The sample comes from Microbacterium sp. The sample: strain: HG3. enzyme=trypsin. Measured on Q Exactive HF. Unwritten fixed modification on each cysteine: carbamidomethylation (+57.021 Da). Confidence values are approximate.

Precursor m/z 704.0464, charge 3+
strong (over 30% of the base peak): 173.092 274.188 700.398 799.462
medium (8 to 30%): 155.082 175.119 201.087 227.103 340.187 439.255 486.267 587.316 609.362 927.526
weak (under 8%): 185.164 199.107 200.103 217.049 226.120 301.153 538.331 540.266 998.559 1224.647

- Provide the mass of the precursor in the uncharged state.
  By the relation M = (m/z − 1.00728) × 3, M is 2109.117 Da.

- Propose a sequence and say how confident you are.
  * AEPELVVAMATAQVLTPDVR (near certain)

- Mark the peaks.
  {"a2": 173.09, "y1": 175.12, "internal TP": 199.11, "internal AQ": 200.10, "b2": 201.09, "internal EP": 227.10, "y2": 274.19, "internal TAQ": 301.15, "internal PEL": 340.19, "internal PELV": 439.26, "y4": 486.27, "b5": 540.27, "y5": 587.32, "internal PELVVA": 609.36, "y6": 700.40, "y7": 799.46, "y8": 927.53, "y9": 998.56}

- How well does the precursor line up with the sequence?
  Calculated m/z 704.0453 implies an error of +1.6 ppm.

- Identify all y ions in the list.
  y1, y2, y4, y5, y6, y7, y8 and y9.